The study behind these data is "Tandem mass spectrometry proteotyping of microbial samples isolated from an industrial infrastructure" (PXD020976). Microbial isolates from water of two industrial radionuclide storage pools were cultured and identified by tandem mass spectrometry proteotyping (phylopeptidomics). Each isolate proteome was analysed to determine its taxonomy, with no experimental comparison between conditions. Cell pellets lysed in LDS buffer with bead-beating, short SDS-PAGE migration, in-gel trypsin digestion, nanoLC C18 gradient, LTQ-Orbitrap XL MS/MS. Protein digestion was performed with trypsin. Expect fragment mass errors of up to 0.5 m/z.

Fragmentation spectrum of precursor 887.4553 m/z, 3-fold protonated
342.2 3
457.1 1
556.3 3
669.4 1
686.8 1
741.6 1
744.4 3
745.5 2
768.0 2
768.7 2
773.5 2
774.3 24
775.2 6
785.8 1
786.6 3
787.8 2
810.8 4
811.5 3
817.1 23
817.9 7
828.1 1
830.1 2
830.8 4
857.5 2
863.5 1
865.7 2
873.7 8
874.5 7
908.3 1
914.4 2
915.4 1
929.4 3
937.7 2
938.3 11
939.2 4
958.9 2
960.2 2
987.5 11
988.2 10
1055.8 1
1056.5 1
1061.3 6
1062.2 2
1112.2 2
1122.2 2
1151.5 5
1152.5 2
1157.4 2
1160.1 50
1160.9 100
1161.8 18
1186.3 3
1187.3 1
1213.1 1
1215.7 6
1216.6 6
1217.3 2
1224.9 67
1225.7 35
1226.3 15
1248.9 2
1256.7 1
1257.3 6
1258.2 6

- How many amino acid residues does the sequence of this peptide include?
  A total of 23 residues.

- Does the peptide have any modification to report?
  Modifications to report: none.

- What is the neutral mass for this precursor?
  The m/z less the proton mass (1.00728), all multiplied by 3, is 2659.344 Da.

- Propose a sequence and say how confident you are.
  VIEPTFVESPLYKDQGIEFFSSK (prob. 0.99)

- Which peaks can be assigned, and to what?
  1224.9 → y21++
1160.1 → y20++
817.1 → y21+++
987.5 → y17++
938.3 → y16++
873.7 → y15++
1061.3 → y18++
1215.7 → y21-H2O++
342.2 → b3
744.4 → y6
786.6 → b7
787.8 → b7 M+1

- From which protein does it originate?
  Malate dehydrogenase (LEL_02659, A0A168IEQ7, Akanthomyces lecanii), residues 264 to 286.

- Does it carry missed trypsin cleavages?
  Missed after K13; count 1.